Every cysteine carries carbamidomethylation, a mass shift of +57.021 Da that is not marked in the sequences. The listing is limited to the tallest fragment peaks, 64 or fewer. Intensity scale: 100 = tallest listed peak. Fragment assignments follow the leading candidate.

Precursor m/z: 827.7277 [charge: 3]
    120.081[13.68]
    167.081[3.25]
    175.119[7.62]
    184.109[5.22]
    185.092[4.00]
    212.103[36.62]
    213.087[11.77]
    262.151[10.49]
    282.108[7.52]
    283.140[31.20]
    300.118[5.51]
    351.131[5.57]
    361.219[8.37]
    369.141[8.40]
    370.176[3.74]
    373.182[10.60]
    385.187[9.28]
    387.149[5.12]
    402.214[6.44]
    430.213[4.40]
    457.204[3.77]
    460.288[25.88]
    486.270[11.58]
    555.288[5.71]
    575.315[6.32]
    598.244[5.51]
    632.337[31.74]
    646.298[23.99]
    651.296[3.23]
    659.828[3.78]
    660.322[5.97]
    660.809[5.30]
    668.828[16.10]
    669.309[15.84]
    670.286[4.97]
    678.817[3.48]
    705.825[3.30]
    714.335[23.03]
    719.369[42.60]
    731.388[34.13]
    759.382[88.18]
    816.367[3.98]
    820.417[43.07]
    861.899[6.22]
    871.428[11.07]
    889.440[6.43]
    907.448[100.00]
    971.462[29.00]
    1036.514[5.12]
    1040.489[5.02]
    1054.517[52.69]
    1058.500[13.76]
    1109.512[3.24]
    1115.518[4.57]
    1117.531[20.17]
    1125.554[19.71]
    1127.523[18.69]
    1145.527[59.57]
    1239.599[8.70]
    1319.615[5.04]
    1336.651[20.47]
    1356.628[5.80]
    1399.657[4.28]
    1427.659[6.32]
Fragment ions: 175.119 -> y1, 262.151 -> y2, 361.219 -> y3, 460.288 -> y4, 575.315 -> y5, 632.337 -> y6, 719.369 -> y7, 820.417 -> y8, 907.448 -> y9, 1054.517 -> y10, 1125.554 -> y11, 1239.599 -> y12, 1336.651 -> y13, 668.828 -> y13^2+, 861.899 -> y17^2+, 373.182 -> b3, 486.270 -> b4, 646.298 -> b5, 759.382 -> b6, 971.462 -> b8, 1058.500 -> b9, 1145.527 -> b10, 1356.628 -> b12, 678.817 -> b12^2+, 1427.659 -> b13, 714.335 -> b13^2+, 889.440 -> y9-H2O, 1036.514 -> y10-H2O, 1319.615 -> y13-NH3, 659.828 -> y13-H2O^2+, 1040.489 -> b9-H2O, 1127.523 -> b10-H2O, 705.825 -> b13-NH3^2+, 731.388 -> a6, 1117.531 -> a10, 1399.657 -> a13, 167.081 -> internal SP-H2O, 184.109 -> internal PN-CO, 185.092 -> internal SP, 212.103 -> internal PN, 213.087 -> internal PD, 282.108 -> internal PDS-H2O, 283.140 -> internal PNA, 300.118 -> internal PDS, 387.149 -> internal PDSS, 598.244 -> internal PDSSPN, 120.081 -> imm F
Call: RTDICLPDSSPNAFSTSGDVVSR - 0.99
PTMs: only the fixed ones | Calculated monoisotopic mass: 2480.1602 Da | Mass error: +0.4 ppm | Explained intensity: 90% | Backbone bonds with an ion: 19 of 22 | Precursor neutral mass: 2480.161 Da | Stretches of unproven order: R1-D3, P7-D8

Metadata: Recorded for this sample: run type: standard. The data were collected using HCD fragmentation. Sample: chemically synthesised peptides.